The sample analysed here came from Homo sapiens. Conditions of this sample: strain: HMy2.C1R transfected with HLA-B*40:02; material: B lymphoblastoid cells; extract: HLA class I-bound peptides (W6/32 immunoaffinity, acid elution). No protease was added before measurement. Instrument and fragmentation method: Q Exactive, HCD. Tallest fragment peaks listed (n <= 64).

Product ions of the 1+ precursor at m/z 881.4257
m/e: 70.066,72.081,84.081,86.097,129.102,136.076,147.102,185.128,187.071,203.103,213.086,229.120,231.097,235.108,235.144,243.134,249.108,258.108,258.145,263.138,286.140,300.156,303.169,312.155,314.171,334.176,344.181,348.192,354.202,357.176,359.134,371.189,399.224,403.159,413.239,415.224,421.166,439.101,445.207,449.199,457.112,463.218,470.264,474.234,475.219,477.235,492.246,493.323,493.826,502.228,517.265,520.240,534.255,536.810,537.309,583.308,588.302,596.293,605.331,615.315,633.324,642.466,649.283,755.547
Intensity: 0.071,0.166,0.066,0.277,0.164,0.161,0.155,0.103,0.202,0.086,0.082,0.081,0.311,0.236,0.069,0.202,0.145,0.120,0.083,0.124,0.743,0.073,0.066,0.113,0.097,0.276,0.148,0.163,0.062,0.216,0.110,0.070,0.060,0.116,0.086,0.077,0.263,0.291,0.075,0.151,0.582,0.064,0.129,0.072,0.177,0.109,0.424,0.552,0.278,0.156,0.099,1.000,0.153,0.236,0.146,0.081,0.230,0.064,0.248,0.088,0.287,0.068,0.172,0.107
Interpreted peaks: 249.108 y2; 596.293 y5; 187.071 b2; 286.140 b3; 449.199 b4; 520.240 b5; 633.324 b6; 231.097 y2-H2O; 344.181 y3-H2O; 502.228 b5-H2O; 615.315 b6-H2O; 258.145 a3; 492.246 a5; 605.331 a6; 314.171 internal AIE; 334.176 internal VYA; 348.192 internal YAI; 463.218 internal EVYA; 477.235 internal YAIE; 72.081 immonium V; 86.097 immonium L/I; 136.076 immonium Y
What it could be:
1) GEVYAIET 0.99
PTMs: none
Formula: C39H60N8O15
Calculated monoisotopic mass: 880.4178 Da
Precursor mass error: +0.7 ppm
Protein: Methionine aminopeptidase 2 (METAP2, P50579)
Protein positions: 358-365